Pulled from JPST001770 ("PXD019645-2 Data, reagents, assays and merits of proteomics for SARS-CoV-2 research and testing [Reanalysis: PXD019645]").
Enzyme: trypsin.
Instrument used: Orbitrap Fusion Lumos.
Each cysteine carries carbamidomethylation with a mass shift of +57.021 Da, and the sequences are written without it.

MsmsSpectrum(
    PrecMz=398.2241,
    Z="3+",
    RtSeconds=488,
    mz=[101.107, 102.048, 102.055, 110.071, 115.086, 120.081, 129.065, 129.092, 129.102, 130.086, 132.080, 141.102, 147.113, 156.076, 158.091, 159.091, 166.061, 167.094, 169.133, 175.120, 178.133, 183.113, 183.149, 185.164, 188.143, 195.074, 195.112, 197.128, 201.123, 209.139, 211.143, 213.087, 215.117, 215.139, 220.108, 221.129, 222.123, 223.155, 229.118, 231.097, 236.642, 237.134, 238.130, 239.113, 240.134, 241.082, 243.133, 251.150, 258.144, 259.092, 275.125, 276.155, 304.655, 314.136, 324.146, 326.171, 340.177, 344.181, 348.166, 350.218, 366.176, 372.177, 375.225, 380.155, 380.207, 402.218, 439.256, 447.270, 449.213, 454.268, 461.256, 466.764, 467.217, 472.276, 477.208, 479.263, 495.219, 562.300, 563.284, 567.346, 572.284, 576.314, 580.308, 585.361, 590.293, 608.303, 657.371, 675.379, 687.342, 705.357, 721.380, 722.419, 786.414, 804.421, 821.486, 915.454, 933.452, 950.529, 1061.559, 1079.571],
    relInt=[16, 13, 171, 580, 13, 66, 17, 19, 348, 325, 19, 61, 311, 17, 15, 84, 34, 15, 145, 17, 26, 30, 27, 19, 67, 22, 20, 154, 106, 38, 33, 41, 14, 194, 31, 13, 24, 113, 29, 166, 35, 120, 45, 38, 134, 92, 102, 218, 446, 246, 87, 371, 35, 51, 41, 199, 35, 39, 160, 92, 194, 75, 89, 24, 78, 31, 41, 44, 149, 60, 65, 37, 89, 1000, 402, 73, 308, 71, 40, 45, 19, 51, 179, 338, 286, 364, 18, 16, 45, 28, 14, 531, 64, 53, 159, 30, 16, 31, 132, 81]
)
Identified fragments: 147.113 [y1], 276.155 [y2], 375.225 [y3], 472.276 [y4], 236.642 [y4++], 585.361 [y5], 722.419 [y6], 821.486 [y7], 950.529 [y8], 1079.571 [y9], 243.133 [b2], 372.177 [b3], 608.303 [b5], 304.655 [b5++], 721.380 [b6], 129.102 [y1-H2O], 130.086 [y1-NH3], 258.144 [y2-H2O], 454.268 [y4-H2O], 567.346 [y5-H2O], 466.764 [y8-H2O++], 1061.559 [y9-H2O], 590.293 [b5-H2O], 215.139 [a2], 344.181 [a3], 580.308 [a5], 169.133 [internal PV-CO], 183.149 [internal LP-CO], 197.128 [internal PV], 201.123 [internal EV-CO], 209.139 [internal VH-CO], 211.143 [internal LP], 223.155 [internal HL-CO], 229.118 [internal EV], 231.097 [internal EE-CO], 237.134 [internal VH], 241.082 [internal EE-H2O], 251.150 [internal HL], 259.092 [internal EE], 326.171 [internal PVE], 348.166 [internal EVH-H2O], 350.218 [internal VHL], 366.176 [internal EVH], 439.256 [internal LPVE], 447.270 [internal VHLP], 479.263 [internal EVHL], 495.219 [internal EEVH], 101.107 [imm. K], 102.055 [imm. E], 110.071 [imm. H]
Best match: IEEVHLPVEK
Reliability: 0.99
Error: +0.4 ppm